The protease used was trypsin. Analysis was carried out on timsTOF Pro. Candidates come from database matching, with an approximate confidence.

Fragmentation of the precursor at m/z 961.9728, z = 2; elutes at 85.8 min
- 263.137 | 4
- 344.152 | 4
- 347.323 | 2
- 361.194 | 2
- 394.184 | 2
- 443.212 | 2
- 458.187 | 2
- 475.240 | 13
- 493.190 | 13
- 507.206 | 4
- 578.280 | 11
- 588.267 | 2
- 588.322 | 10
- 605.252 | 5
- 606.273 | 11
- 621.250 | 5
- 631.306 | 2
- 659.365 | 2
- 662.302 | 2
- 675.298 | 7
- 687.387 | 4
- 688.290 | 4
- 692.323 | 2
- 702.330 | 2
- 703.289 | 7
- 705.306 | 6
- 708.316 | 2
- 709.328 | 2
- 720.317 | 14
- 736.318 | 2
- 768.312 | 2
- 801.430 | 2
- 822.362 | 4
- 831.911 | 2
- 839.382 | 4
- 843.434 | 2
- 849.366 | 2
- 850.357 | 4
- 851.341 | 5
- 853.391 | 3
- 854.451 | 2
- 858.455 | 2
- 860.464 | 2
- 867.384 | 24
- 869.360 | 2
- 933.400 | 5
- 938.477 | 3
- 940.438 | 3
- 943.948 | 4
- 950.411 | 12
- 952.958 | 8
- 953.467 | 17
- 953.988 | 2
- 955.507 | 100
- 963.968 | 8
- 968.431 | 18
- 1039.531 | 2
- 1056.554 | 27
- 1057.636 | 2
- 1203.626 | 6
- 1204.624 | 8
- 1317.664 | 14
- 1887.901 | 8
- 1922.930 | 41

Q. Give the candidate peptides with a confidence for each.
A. YVDDLNFTPGNVLNWR
Confidence in the match: confident

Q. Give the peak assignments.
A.
y2: 361.194
y3: 475.240
y4: 588.322
y5: 687.387
y6: 801.430
y7: 858.455
y8: 955.507
y9: 1056.554
y10: 1203.626
y11: 1317.664
b2: 263.137
b4: 493.190
b5: 606.273
b6: 720.317
b7: 867.384
b8: 968.431
y8-NH3: 938.477
y9-NH3: 1039.531
b5-H2O: 588.267
b6-NH3: 703.289
b7-H2O: 849.366
b7-NH3: 850.357
b8-H2O: 950.411
a5: 578.280
a6: 692.323
a8: 940.438
p-H2O^2+: 952.958
p: 1922.930
VDDL internal: 443.212
DDLN internal: 458.187
p-H2O^2+ M+1: 953.467
y10 M+1: 1204.624

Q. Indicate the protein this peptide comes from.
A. Pentraxin family member (LOC116049452, A0A8C9XYR8, Sander lucioperca), residues 189 to 204.